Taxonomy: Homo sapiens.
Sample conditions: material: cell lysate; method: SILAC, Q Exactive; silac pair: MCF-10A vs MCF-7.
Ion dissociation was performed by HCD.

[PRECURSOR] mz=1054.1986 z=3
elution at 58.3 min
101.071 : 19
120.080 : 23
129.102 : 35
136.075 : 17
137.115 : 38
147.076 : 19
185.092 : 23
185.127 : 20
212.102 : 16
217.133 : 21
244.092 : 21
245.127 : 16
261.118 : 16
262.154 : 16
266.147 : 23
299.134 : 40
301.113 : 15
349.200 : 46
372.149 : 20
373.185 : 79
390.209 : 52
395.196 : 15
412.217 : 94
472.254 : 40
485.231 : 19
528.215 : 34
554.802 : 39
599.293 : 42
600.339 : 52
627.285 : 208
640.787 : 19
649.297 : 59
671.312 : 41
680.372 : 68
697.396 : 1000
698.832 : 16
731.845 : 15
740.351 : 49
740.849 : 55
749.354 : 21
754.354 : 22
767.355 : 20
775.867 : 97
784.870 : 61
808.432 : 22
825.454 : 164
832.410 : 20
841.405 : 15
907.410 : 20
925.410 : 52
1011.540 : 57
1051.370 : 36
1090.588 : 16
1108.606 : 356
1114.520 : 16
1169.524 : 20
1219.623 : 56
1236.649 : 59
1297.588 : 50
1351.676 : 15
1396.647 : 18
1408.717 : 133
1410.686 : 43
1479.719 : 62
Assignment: FGGEHVPNSPFQVTALAGDQPSVQPPLRSQ [very high, 99%]
PTMs: none
Theoretical neutral mass: 3159.5738 Da
Precursor mass error: +0.1 ppm
Matched intensity: 91%
Bonds covered: 19 of 29
Source protein: Filamin-A (FLNA, P21333)
Observed mass: 3159.574 Da
Residues the ladder does not order: F1-H5, P7-S9, P10-F11, S22-V23, P26-L27, R28-S29
Peaks accounted for: y1 +Q = 147.076, y3 +RS = 390.209, y5 +PL = 600.339, y6 +P = 697.396, y6^2+ = 349.200, y7 +Q = 825.454, y9 +SV = 1011.540, y10 +P = 1108.606, y10^2+ = 554.802, y11 +Q = 1236.649, y12 +D = 1351.676, y13 +G = 1408.717, y14 +A = 1479.719, b5 = 528.215, b6 +V = 627.285, b9 +PNS = 925.410, b11 +PF = 1169.524, b12 +Q = 1297.588, b12^2+ = 649.297, b13 +V = 1396.647, b13^2+ = 698.832, b14^2+ +T = 749.354, b15^2+ +A = 784.870, b16^2+ +L = 841.405, y3-NH3 = 373.185, y6-NH3 = 680.372, y7-NH3 = 808.432, y10-H2O = 1090.588, y11-NH3 = 1219.623, b9-H2O = 907.410, b12-NH3^2+ = 640.787, b14-H2O^2+ = 740.351, b14-NH3^2+ = 740.849, b15-H2O^2+ = 775.867, b16-H2O^2+ = 832.410, a6 = 599.293, internal SP = 185.092, internal AL = 185.127, internal PN = 212.102, internal PF-CO = 217.133, internal DQ = 244.092, internal PF = 245.127, internal PNS = 299.134, internal GDQ = 301.113, internal AGDQ = 372.149, internal QPSV = 412.217, internal PFQV = 472.254, internal PNSPFQ = 671.312, imm Q = 101.071, imm F = 120.080